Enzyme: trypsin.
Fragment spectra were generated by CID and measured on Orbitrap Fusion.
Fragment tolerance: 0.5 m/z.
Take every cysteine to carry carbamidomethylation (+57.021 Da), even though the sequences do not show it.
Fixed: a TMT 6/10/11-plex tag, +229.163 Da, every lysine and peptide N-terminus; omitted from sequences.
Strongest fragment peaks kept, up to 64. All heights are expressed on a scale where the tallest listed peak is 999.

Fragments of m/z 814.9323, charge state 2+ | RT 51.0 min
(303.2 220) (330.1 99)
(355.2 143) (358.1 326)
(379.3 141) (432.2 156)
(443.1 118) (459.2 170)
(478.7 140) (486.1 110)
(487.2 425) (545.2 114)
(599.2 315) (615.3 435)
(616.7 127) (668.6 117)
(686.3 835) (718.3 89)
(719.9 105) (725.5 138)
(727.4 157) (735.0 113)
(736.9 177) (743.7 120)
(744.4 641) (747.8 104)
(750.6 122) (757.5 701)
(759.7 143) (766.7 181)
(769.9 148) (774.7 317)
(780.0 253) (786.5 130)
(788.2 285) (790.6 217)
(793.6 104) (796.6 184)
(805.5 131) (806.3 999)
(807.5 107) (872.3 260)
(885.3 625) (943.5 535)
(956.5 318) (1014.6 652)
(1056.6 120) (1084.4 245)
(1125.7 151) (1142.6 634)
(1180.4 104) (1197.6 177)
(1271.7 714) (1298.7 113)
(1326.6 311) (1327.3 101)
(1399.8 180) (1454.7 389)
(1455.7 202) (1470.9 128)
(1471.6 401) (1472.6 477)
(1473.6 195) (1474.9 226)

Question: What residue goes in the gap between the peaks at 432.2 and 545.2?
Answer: The match is leucine or isoleucine (L/I): gap 113.0, residue mass 113.1.

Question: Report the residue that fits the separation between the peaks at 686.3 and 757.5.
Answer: The distance between the peaks is 71.2, which fits the residue mass of alanine (A), 71.0.

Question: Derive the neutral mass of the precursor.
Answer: The neutral mass is 1627.850 Da, from (m/z − 1.00728) × 2.

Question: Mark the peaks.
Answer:
303.2,y3+
330.1,a1+
358.1,b1+
432.2,y4+
459.2,a2+
487.2,b2+
545.2,y5+
615.3,b3+
686.3,b4+
727.4,y7-NH3+
744.4,y7+
757.5,b5+
806.3,precursor-H2O++
872.3,y8+
885.3,b6+
943.5,y9+
956.5,b7+
1014.6,y10+
1084.4,b8+
1142.6,y11+
1197.6,b9+
1271.7,y12+
1326.6,b10+
1454.7,b12+
1455.7,b12+ isotope

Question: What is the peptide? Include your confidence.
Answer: QEQAAQAQLEAGR
ID confidence: 99%

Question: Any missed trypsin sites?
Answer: Missed sites: 0.

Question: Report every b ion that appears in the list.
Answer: b1, b2, b3, b4, b5, b6, b7, b8, b9, b10 and b12.

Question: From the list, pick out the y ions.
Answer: y3, y4, y5, y7, y8, y9, y10, y11 and y12.